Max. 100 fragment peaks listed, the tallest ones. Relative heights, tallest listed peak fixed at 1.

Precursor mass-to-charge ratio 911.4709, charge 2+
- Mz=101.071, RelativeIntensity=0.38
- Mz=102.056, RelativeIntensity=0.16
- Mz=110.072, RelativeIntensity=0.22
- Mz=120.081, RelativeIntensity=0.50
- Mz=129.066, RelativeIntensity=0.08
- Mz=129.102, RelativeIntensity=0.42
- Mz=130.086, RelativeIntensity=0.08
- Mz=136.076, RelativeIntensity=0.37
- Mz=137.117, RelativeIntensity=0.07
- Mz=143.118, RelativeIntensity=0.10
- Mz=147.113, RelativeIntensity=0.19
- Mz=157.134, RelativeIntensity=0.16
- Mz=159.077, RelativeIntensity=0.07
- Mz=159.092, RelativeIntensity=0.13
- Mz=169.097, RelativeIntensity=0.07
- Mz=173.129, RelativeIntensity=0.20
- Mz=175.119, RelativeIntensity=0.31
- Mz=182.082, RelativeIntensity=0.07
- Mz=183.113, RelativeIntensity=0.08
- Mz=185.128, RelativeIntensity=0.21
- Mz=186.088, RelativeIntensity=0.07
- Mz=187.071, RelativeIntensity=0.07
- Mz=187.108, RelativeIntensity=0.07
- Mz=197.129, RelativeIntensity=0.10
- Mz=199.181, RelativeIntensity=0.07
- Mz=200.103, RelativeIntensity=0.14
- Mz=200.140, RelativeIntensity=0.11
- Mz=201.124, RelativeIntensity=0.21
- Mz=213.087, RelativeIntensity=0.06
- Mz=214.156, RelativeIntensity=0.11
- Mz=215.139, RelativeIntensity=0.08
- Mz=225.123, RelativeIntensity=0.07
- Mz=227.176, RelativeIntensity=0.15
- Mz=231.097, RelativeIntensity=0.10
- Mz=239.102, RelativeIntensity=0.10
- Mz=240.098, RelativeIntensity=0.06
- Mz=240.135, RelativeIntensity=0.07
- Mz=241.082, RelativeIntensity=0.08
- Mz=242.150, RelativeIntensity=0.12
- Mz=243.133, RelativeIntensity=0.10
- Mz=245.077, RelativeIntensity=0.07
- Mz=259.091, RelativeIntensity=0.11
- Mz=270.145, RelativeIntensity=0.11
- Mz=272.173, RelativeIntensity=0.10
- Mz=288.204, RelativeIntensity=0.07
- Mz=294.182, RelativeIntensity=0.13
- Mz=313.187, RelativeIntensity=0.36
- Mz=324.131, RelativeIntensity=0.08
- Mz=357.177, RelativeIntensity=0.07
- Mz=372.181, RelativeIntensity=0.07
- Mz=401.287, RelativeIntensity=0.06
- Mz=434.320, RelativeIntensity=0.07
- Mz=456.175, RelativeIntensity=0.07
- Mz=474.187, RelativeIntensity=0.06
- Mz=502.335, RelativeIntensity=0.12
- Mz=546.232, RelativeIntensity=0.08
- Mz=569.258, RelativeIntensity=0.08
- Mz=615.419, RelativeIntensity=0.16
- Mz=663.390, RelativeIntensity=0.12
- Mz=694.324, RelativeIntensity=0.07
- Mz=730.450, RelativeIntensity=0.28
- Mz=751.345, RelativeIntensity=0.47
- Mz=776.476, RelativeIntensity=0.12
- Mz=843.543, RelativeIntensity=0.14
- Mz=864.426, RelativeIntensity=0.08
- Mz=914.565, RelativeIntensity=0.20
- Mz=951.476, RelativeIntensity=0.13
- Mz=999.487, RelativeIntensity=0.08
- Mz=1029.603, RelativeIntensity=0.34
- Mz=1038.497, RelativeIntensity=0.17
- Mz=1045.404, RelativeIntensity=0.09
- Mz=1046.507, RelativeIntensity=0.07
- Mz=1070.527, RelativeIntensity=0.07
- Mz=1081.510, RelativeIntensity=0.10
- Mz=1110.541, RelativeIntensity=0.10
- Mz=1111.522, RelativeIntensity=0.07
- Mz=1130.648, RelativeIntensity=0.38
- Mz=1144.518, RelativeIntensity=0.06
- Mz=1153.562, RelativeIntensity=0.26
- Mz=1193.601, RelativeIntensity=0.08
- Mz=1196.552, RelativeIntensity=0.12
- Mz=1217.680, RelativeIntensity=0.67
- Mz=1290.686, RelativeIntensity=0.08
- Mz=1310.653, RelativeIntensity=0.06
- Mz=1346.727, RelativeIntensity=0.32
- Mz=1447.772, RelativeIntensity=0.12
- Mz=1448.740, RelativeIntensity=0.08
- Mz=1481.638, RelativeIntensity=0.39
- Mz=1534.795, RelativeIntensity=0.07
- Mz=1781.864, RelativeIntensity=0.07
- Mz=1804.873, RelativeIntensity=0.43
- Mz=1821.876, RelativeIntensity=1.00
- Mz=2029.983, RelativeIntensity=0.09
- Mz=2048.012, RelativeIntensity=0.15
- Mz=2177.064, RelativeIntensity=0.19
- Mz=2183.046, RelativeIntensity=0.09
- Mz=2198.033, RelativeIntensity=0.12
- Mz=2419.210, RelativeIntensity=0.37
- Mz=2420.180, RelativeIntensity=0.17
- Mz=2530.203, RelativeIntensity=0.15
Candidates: {"LSSSTESTDAIDLTLIR": "probable"}
Formula: C76H132N20O31
Theoretical neutral mass: 1820.9367 Da
Precursor error: -5.2 ppm
Share of listed intensity explained: 26%
Bond coverage: 15 of 16
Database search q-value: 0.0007
Order taken from the database: L1-S2
Peak annotations: {"Imm-E": 102.056, "a2": 173.129, "y1": 175.119, "b2-H2O": 183.113, "b2": 201.124, "b3-H2O": 270.145, "y2": 288.204, "b4-H2O": 357.177, "y3": 401.287, "y4": 502.335, "y5": 615.419, "y6": 730.450, "y7": 843.543, "y8": 914.565, "y9": 1029.603, "y10": 1130.648, "y11": 1217.680, "y12": 1346.727, "y13": 1447.772, "y14": 1534.795}

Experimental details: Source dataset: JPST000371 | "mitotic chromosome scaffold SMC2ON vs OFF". The sample was obtained from Gallus gallus. Recorded for this sample: material: mitotic chromosome scaffold; silac mix: SMC2 on versus SMC2 off. Protease used: trypsin. Instrument | LTQ Orbitrap Velos.